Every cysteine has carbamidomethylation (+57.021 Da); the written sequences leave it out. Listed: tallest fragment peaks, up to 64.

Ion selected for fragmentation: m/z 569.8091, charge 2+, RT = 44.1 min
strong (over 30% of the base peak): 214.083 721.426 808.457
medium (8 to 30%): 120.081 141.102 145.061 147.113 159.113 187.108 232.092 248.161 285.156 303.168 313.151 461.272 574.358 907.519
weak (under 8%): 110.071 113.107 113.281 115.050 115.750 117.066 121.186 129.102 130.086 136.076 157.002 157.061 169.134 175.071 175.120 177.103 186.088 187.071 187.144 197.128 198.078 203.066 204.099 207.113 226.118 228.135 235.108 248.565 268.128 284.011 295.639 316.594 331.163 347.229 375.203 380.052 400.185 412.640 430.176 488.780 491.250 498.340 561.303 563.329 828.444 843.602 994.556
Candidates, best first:
#1 SGSVSFLNVTK (very strong)
PTMs: none
Chemical formula: C50H83N13O17
Matched intensity: 76%
Measured neutral mass: 1137.604 Da
Order taken from the database: S1-G2
Interpreted peaks: 117.07: a2+ | 120.08: F immonium | 129.10: y1-H2O+ | 130.09: y1-NH3+ | 145.06: b2+ | 147.11: y1+ | 159.11: internal-SV-CO | 187.11: internal-SV | 204.10: a3+ | 207.11: internal-SF-CO | 214.08: b3-H2O+ | 228.14: internal-LN | 232.09: b3+ | 235.11: internal-SF | 248.16: y2+ | 303.17: a4+ | 313.15: b4-H2O+ | 331.16: b4+ | 347.23: y3+ | 375.20: internal-FLN | 400.19: b5-H2O+ | 461.27: y4+ | 488.78: y9-H2O++ | 574.36: y5+ | 721.43: y6+ | 808.46: y7+ | 907.52: y8+ | 994.56: y9+

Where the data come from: Source species: Homo sapiens. The method of fragmentation was HCD.